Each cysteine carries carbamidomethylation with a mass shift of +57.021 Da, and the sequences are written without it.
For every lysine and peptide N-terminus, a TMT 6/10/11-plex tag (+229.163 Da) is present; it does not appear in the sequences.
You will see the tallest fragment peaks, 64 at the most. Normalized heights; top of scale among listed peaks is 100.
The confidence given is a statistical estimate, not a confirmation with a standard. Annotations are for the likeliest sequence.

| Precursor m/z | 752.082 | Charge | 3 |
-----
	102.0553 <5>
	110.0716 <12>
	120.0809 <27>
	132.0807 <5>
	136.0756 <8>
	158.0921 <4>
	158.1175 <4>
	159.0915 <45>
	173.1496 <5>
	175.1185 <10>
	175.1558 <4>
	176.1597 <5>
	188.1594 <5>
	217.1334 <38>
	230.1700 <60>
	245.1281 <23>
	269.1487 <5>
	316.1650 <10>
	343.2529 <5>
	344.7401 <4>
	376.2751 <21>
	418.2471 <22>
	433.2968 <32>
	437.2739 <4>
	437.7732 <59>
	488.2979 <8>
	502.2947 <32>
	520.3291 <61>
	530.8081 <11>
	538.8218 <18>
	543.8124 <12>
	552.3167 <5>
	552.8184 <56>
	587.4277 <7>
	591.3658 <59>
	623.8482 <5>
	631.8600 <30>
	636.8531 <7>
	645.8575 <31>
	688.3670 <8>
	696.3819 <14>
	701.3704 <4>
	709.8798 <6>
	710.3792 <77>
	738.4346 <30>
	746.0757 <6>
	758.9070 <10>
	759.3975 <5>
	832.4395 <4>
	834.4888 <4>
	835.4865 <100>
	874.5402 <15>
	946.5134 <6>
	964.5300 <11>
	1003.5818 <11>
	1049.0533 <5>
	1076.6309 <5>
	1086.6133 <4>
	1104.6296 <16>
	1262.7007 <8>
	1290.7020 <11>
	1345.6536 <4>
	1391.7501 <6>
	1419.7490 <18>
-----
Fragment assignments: 376.2751 -> y1 | 433.2968 -> y2 | 520.3291 -> y3 | 591.3658 -> y4 | 738.4346 -> y5 | 835.4865 -> y6 | 418.2471 -> y6++ | 964.5300 -> y7 | 587.4277 -> b1 | 344.7401 -> b2++ | 874.5402 -> b4 | 437.7732 -> b4++ | 1003.5818 -> b5 | 502.2947 -> b5++ | 1104.6296 -> b6 | 552.8184 -> b6++ | 1290.7020 -> b7 | 645.8575 -> b7++ | 1419.7490 -> b8 | 710.3792 -> b8++ | 758.9070 -> b9++ | 832.4395 -> b10++ | 946.5134 -> y7-H2O | 1086.6133 -> b6-H2O | 543.8124 -> b6-H2O++ | 636.8531 -> b7-H2O++ | 701.3704 -> b8-H2O++ | 1076.6309 -> a6 | 1391.7501 -> a8 | 746.0757 -> precursor-H2O+++ | 217.1334 -> internal-PF-CO | 245.1281 -> internal-PF | 316.1650 -> internal-PFA | 102.0553 -> imm. E | 120.0809 -> imm. F | 159.0915 -> imm. W | 230.1700 -> cleaved tag
Call: KTADETWEPFASGK
Estimated confidence: 99%
Chemical formula: C94[13C]12H163N20[15N]3O30; Monoisotopic mass: 2253.2250 Da; Explained intensity: 82%; Bond coverage: 12 of 13; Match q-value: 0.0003; Stretches of unproven order: A3-D4

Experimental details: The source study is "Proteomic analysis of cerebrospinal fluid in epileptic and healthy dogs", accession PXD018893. In terms of species, the sample is from Canis lupus familiaris. The sample: material: cerebrospinal fluid. enzyme=trypsin. Instrument for these spectra: Q Exactive Plus.